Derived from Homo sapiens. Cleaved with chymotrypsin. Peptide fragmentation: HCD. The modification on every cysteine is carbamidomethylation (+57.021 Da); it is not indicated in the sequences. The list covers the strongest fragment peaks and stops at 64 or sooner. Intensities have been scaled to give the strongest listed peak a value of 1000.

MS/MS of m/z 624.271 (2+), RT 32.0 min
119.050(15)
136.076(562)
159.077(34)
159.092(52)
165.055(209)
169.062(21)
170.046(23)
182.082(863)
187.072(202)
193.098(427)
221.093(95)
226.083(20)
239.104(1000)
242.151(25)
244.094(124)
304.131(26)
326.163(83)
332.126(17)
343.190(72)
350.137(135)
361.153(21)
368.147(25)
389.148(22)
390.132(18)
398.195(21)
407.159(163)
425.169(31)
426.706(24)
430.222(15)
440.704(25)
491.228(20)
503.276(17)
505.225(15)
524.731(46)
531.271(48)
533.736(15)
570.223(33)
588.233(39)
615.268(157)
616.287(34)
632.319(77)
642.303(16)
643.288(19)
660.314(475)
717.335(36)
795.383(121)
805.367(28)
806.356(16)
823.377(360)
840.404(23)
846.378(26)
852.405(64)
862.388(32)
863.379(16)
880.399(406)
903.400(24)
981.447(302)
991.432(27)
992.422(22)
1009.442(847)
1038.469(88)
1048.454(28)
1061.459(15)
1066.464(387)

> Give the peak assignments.
182.082,y1
239.104,y2
368.147,y3
425.169,y4
588.233,y5
1061.459,y9
343.190,b2
430.222,b3
531.271,b4
660.314,b5
823.377,b6
880.399,b7
440.704,b7++
1009.442,b8
505.225,b8++
1066.464,b9
533.736,b9++
221.093,y2-H2O
350.137,y3-H2O
407.159,y4-H2O
570.223,y5-H2O
326.163,b2-NH3
642.303,b5-H2O
643.288,b5-NH3
805.367,b6-H2O
806.356,b6-NH3
862.388,b7-H2O
863.379,b7-NH3
991.432,b8-H2O
992.422,b8-NH3
1048.454,b9-H2O
524.731,b9-H2O++
503.276,a4
632.319,a5
795.383,a6
852.405,a7
981.447,a8
1038.469,a9
615.268,prec-H2O++
159.077,GE-CO internal
169.062,GE-H2O internal
187.072,GE internal
226.083,GEG-H2O internal
244.094,GEG internal
136.076,imm Y
159.092,imm W

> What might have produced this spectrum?
WRSTEYGEGY, probability 99%

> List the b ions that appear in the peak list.
b2, b3, b4, b5, b6, b7, b8 and b9.

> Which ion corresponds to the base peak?
Identity of m/z 239.104: y2 - the last 2 residues (GY), charge 1+.

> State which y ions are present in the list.
y1, y2, y3, y4, y5 and y9.